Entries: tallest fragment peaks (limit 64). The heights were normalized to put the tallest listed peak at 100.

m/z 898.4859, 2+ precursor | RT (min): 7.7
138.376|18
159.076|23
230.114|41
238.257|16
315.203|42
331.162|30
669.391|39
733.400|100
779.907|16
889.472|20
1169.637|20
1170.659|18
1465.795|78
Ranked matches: {"SAATPAGAAETAKPKEPAK": "probable"}
Molecular formula: C77H130N22O27 | Precursor error: +5.4 ppm | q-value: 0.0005 | Source protein: fumarate reductase (NADH) (ASPBRDRAFT_43079, A0A1L9UJ02) | Residues: 393-411 | Species: Aspergillus brasiliensis | Order taken from the database: S1-A2, P5-A8, A9-K13, P14-E16, P17-K19
Fragment matches:
  159.08 b2+
  230.11 b3+
  315.20 y3+
  331.16 b4+
  669.39 y6+
  733.40 y15++
  889.47 precursor-H2O++
  1169.64 y11+
  1465.80 y15+

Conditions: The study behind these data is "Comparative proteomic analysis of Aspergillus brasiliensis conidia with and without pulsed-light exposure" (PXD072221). Biological source: Aspergillus brasiliensis CBS 101740. Digest: trypsin. These spectra were measured on Q Exactive HF.